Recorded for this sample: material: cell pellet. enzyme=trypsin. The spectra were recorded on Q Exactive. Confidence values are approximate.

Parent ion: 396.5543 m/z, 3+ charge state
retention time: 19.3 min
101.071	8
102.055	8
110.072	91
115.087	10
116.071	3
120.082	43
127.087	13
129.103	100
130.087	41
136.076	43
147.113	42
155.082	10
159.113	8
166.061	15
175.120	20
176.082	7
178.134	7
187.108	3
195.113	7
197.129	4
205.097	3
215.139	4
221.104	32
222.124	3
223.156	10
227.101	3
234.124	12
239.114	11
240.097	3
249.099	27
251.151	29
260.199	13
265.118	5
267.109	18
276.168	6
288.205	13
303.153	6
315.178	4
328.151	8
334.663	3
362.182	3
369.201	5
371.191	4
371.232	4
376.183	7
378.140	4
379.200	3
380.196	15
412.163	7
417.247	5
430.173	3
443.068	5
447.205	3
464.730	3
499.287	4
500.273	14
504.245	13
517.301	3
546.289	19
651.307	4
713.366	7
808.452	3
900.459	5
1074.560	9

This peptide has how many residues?
Length: 9 residues.

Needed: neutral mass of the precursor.
Applying (m/z − 1.00728) × 3 yields 1186.641 Da.

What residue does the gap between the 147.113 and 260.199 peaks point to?
The residue mass of leucine or isoleucine (L/I) is 113.084, which matches the gap of 113.086.

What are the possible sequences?
LHEYKQELK (99%)

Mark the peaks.
129.103  y1-H2O+
110.072  imm H
136.076  imm Y
147.113  y1+
130.087  y1-NH3+
251.151  b2+
380.196  b3+
500.273  y4-NH3+
260.199  y2+
223.156  a2+
1074.560  y8+
102.055  imm E
101.071  imm Q
412.163  HEY-H2O internal
371.191  QEL internal
371.232  y3-H2O+
499.287  y4-H2O+
808.452  y6+
517.301  y4+
362.182  b3-H2O+
464.730  b7++
430.173  HEY internal

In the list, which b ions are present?
b2, b3 and b7.